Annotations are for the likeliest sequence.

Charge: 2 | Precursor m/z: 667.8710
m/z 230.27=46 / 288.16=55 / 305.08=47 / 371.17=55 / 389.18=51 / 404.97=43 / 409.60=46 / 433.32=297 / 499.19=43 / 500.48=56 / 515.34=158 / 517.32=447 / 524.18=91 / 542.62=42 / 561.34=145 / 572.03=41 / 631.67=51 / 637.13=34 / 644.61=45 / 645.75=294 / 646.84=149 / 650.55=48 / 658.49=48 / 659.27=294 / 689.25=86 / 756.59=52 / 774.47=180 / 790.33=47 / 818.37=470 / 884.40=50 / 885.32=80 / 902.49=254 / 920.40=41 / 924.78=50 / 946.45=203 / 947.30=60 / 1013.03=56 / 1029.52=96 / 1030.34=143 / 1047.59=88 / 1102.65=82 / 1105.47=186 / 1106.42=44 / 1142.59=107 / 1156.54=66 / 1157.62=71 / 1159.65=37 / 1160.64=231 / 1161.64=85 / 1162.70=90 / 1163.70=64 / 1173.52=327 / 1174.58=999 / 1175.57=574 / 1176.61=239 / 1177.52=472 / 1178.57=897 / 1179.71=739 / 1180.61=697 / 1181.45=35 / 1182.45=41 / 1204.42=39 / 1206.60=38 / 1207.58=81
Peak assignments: 288.16 y_2 +LR; 389.18 y_3 +T; 517.32 y_4 +Q; 774.47 y_6 +QE; 902.49 y_7 +Q; 433.32 b_1 +[TMTpro]-Q; 561.34 b_2 +Q; 689.25 b_3 +Q; 818.37 b_4 +E; 946.45 b_5 +Q; 1047.59 b_6 +T; 1160.64 b_7 +L; 371.17 y_3-18; 884.40 y_7-18; 1029.52 b_6-18; 1142.59 b_7-18; 947.30 b_5 M+1; 1161.64 b_7 M+1
Likeliest peptide: [TMTpro]-QQQEQTLR
Confidence: almost certain
Runners-up: none
Modified residues: a TMTpro tag on the N-terminus
Elemental formula: C49[13C]7H96N16[15N]2O19
Calculated mass: 1333.7275 Da
Share of listed intensity explained: 27%
Protein match: Epiplakin (Eppk1, Q8R0W0)
Precursor neutral mass: 1333.727 Da

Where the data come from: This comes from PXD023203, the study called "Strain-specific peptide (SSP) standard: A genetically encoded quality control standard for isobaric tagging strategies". Sample origin: Mus musculus. Sample conditions: material: liver; mixed channels: liver from 8 mouse strains (129S1/SvImJ, A/J, C57BL/6J, CAST/EiJ, NOD/ShiLtJ, NZO/HlLtJ, PWK/PhJ, WSB/EiJ). Protein cleavage by trypsin. The peptide ions were fragmented by CID; the mass spectrometer was Orbitrap Eclipse. The fragment scans are low resolution (about ±0.5 m/z).